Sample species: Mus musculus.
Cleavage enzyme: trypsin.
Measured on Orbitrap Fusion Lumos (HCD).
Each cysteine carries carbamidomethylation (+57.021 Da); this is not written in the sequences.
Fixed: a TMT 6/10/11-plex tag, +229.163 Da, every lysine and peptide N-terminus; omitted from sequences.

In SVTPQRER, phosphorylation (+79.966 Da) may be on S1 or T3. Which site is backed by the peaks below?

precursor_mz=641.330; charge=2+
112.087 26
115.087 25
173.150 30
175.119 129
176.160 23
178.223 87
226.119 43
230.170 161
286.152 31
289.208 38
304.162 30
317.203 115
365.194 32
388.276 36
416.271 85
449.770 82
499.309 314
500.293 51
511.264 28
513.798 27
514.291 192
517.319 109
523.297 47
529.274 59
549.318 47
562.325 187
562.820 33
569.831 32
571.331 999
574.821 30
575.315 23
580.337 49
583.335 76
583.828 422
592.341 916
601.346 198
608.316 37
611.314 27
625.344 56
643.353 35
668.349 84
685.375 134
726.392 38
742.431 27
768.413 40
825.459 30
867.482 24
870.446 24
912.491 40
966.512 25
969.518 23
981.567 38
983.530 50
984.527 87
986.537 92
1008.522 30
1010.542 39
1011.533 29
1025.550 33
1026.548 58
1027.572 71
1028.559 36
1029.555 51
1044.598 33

Modified at T3: SVT[Phospho]PQRER. T3, not S1, is consistent with b1+ at 317.203 and b2+ at 416.271.

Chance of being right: 0.99
Assignments: y1+ 175.119, y2+ 304.162, y5+ 685.375, b1+ 317.203, b2+ 416.271, y2-H2O+ 286.152, y5-NH3+ 668.349, y6-H3PO4+ 768.413, y7-H3PO4+ 867.482, b3-H3PO4+ 499.309, a1+ 289.208, a2+ 388.276, prec-H3PO4++ 592.341, int. PQRE 511.264, immonium R-NH3 112.087, cleaved tag 230.170